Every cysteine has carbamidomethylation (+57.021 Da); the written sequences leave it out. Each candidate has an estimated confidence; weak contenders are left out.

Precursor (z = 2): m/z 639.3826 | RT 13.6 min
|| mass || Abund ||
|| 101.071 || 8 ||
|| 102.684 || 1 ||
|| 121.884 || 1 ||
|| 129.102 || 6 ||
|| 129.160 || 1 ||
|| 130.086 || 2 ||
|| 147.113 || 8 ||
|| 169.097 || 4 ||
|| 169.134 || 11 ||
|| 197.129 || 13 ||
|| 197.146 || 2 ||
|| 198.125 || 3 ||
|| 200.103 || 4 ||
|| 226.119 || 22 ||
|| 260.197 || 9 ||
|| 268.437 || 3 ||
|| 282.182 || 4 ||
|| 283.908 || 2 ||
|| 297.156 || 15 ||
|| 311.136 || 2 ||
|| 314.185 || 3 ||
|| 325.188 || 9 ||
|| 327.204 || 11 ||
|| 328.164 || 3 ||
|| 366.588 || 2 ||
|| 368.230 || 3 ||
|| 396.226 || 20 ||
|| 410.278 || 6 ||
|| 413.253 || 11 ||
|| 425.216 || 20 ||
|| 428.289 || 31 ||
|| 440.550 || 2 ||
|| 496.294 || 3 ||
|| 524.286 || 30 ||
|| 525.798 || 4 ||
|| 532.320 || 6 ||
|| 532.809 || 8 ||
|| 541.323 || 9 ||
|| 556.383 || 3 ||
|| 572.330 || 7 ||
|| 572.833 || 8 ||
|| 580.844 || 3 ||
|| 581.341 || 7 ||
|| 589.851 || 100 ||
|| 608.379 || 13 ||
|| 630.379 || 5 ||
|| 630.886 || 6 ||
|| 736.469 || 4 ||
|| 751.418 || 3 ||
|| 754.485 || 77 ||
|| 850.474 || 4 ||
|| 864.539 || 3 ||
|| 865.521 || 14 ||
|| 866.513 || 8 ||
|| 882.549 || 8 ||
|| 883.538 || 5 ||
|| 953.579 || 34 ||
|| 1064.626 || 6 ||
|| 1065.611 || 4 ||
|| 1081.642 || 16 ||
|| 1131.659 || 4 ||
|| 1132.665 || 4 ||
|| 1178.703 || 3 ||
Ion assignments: y1 +K 147.113; y2 +L 260.197; y4 +PA 428.289; y5 +K 556.383; y7 +PT 754.485; y8 +Q 882.549; y9 +A 953.579; y10 +Q 1081.642; y10++ 541.323; y11 +P 1178.703; y11++ 589.851; b2 +VP 197.129; b3 +Q 325.188; b4 +A 396.226; b5 +Q 524.286; b8 +PTK 850.474; b11 +PAL 1131.659; y1-H2O 129.102; y1-NH3 130.086; y4-H2O 410.278; y7-H2O 736.469; y8-H2O 864.539; y8-NH3 865.521; y10-NH3 1064.626; y10-H2O++ 532.320; y10-NH3++ 532.809; y11-H2O++ 580.844; y11-NH3++ 581.341; a2 169.134; a4 368.230; a5 496.294; precursor-H2O++ 630.379; internal PA 169.097; internal PQ-CO 198.125; internal QA 200.103; internal PQ 226.119; internal PAL 282.182; internal PQA 297.156; internal PTK 327.204; internal QAQ 328.164; internal PQAQ 425.216; internal PTKPAL 608.379; immonium Q 101.071; precursor-H2O++ iso1 630.886; b11 iso1 1132.665
Candidate sequences:
  VPQAQPTKPALK (confidence 99%)
Theoretical neutral mass: 1276.7503 Da; Error: +0.3 ppm; Intensity explained: 89%; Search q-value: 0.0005; Protein match: Double-stranded RNA-binding protein Staufen homolog 1 (STAU1, O95793); Organism: Homo sapiens; Precursor neutral mass: 1276.751 Da

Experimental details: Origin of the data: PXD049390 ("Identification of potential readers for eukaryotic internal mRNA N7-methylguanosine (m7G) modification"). The biological source of the sample is Homo sapiens. Sample details: strain: HepG2; material: cell lysate; extract: biotinylated RNA probe streptavidin pull-down; fraction: gel band 06. Protein digestion was performed with trypsin. What were the spectra measured on? Orbitrap Fusion Lumos.